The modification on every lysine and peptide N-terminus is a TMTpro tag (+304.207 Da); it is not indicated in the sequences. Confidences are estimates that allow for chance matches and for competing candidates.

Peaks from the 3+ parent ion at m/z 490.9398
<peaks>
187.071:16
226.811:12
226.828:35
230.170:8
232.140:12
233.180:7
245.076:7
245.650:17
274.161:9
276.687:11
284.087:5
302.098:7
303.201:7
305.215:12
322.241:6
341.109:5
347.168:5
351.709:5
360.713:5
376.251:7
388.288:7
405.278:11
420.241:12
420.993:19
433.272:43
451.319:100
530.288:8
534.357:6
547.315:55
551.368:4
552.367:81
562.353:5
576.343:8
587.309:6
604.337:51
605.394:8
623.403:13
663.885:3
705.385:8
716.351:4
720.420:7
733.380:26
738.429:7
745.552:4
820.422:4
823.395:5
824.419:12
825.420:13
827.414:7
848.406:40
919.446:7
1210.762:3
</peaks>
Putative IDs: {"QGGGEDATK": "99%"}
Mass error: +0.3 ppm; Intensity explained: 71%; Bonds covered: 7 of 8; Organism: Bdellovibrio bacteriovorus; Precursor neutral mass: 1469.798 Da
Identified fragments:
- 451.319: y_1+ +K
- 552.367: y_2+ +T
- 276.687: y_2++
- 623.403: y_3+ +A
- 738.429: y_4+ +D
- 433.272: b_1+ +Q
- 547.315: b_3+ +GG
- 604.337: b_4+ +G
- 733.380: b_5+ +E
- 848.406: b_6+ +D
- 919.446: b_7+ +A
- 534.357: y_2-H2O+
- 605.394: y_3-H2O+
- 303.201: y_3-H2O++
- 720.420: y_4-H2O+
- 360.713: y_4-H2O++
- 530.288: b_3-NH3+
- 587.309: b_4-NH3+
- 716.351: b_5-NH3+
- 405.278: a_1+
- 576.343: a_4+
- 705.385: a_5+
- 187.071: internal GE
- 245.076: internal ED
- 284.087: internal GED-H2O
- 302.098: internal GED
- 305.215: intact tag

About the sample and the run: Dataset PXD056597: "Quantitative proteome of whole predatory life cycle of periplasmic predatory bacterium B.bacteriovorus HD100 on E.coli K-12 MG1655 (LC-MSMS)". Species: Bdellovibrio bacteriovorus HD100. Sample conditions: strain: HD100 and K-12 MG1655; material: cell pellet; genotype: wild type; medium: Ca/HEPES buffer. The proteins were cleaved with trypsin. The data come from Orbitrap Fusion Lumos.